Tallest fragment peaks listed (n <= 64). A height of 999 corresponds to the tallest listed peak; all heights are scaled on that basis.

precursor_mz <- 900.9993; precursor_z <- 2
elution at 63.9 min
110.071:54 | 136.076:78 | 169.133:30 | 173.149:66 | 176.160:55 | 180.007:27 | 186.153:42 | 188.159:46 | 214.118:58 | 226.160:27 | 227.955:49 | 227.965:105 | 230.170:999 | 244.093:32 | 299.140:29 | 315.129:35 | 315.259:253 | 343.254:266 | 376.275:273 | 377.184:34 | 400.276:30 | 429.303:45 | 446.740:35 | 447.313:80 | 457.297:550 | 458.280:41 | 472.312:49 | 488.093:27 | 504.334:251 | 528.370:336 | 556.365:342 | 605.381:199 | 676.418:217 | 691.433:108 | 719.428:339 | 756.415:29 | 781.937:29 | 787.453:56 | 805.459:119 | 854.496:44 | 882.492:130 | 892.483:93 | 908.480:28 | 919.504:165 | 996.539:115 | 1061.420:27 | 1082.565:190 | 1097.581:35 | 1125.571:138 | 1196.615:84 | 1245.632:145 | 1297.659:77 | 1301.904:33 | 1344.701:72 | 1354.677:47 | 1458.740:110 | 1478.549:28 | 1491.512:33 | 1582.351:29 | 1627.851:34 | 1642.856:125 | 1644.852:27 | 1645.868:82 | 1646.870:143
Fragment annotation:
136.08	Imm-Y
214.12	internal NV
230.17	intact tag
244.09	internal NE
315.13	internal NEA
315.26	a1
343.25	b1
376.28	y1
377.18	internal NVY
429.30	a2
447.31	y2
457.30	b2
504.33	y3
528.37	a3
556.37	b3
605.38	y4
676.42	y5
691.43	a4
719.43	b4
787.45	y6-H2O
805.46	y6
854.50	a5
882.49	b5
892.48	precursor-NH3^2
919.50	y7
996.54	b6
1082.57	y8
1097.58	a7
1125.57	b7
1196.62	b8
1245.63	y9
1297.66	b9
1344.70	y10
1354.68	b10
1458.74	y11
Ranked matches: {"[TMT6plex]-INVYYNEATGAK[TMT6plex]": "near certain"}
Calculated mass: 1799.9823 Da
Precursor error: +0.9 ppm
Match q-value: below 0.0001
From protein: Tubulin beta-2 chain (betaTub85D, P61857)
Precursor neutral mass: 1799.984 Da
Residues the ladder does not order: none

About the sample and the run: Sample organism: Drosophila melanogaster. The sample: material: embryos; time: 18-24 h after egg laying; extract: anti-HA immunoprecipitation; mixed conditions: BRWD3-HA IP and Oregon-R control IP, 3 replicates each. The digest was prepared with trypsin. Instrument = Orbitrap Fusion; fragmentation = HCD.